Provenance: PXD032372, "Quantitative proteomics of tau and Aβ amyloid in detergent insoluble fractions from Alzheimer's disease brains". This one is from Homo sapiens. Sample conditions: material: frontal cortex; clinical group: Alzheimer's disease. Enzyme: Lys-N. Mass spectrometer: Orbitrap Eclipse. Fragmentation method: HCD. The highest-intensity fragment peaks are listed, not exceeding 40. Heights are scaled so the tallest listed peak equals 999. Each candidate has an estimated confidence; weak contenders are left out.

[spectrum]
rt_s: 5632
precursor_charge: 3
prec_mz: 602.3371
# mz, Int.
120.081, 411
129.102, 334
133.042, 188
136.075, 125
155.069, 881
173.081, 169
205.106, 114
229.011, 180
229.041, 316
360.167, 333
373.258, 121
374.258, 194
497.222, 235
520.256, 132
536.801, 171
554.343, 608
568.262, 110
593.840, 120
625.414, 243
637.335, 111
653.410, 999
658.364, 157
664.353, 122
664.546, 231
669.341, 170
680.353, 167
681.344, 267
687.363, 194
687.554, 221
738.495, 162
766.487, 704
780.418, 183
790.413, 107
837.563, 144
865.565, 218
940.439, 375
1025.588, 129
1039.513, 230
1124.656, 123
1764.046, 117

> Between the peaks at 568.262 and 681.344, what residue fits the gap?
Peak-to-peak difference 113.082; matches leucine or isoleucine (L/I), residue mass 113.084.

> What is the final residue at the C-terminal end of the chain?
That is glycine (G).

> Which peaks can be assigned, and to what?
y3 +HFG = 360.17, y4 +H = 497.22, y5 +A = 568.26, y6 +L = 681.34, y7 +V = 780.42, y8 +C[Carbamidomethyl] = 940.44, y9 +V = 1039.51, y9^2 = 520.26, b5 = 554.34, b6 +V = 653.41, b7 +L = 766.49, b8 +V = 865.57, b9 +C[Carbamidomethyl] = 1025.59, b10 +V = 1124.66, a6 = 625.41, a7 = 738.50, a8 = 837.56, imm(F) = 120.08, imm(C(cam)) = 133.04

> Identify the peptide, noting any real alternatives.
RLLGNVLVC[Carbamidomethyl]VLAHHFG
P(correct): 99%

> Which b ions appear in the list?
b5, b6, b7, b8, b9 and b10.

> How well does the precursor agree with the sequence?
That is an error of -2.0 ppm, since the calculated m/z is 602.3383.

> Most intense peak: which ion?
The peak at m/z 653.410 comes from b6, that is, the first 6 residues (RLLGNV), charge 1+.